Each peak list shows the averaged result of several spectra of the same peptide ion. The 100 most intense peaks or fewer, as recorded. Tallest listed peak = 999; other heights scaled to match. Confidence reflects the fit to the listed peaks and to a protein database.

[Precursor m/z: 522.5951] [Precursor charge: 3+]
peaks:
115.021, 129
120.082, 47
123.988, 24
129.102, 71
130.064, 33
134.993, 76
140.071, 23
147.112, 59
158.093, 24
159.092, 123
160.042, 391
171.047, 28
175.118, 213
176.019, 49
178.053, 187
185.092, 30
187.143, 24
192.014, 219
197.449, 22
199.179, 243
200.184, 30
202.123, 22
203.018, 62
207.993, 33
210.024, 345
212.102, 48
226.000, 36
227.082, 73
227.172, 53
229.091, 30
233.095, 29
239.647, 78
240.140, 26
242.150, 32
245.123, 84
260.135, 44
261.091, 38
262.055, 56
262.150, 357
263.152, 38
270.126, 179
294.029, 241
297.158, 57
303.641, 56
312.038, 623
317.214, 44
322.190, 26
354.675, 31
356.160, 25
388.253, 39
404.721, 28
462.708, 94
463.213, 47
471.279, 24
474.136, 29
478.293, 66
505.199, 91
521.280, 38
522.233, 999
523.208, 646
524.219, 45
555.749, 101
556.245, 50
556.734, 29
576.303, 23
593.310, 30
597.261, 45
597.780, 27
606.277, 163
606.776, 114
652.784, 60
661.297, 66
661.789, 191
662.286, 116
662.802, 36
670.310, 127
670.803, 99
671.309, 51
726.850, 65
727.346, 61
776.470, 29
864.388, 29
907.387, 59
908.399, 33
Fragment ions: 175.12 = y1 +R; 478.29 = y3 +FR; 239.65 = y3++; 593.31 = y4 +D; 297.16 = y4++; 354.68 = y5++ +D; 462.71 = y7++ +SE; 555.75 = y8++ +W; 606.28 = y9++ +T; 670.31 = y10++ +Q; 726.85 = y11++ +L; 227.17 = b2 +LL; 158.09 = y1-NH3; 576.30 = y4-NH3; 907.39 = y7-NH3; 597.26 = y9-H2O++; 597.78 = y9-NH3++; 661.30 = y10-H2O++; 661.79 = y10-NH3++; 199.18 = a2; 120.08 = Imm-F; 159.09 = Imm-W; 200.18 = a2 13C; 463.21 = y7++ 13C; 556.25 = y8++ 13C; 606.78 = y9++ 13C; 662.29 = y10-NH3++ 13C; 670.80 = y10++ 13C; 671.31 = y10++ 13C2; 727.35 = y11++ 13C; 908.40 = y7-NH3 13C
Best match: LLQTWSEDDFRR (99%)
Modifications: none | Share of listed intensity explained: 30% | Backbone bonds with an ion: 9 of 11

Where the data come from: Sample species: Escherichia coli. MS/MS fragmentation: HCD.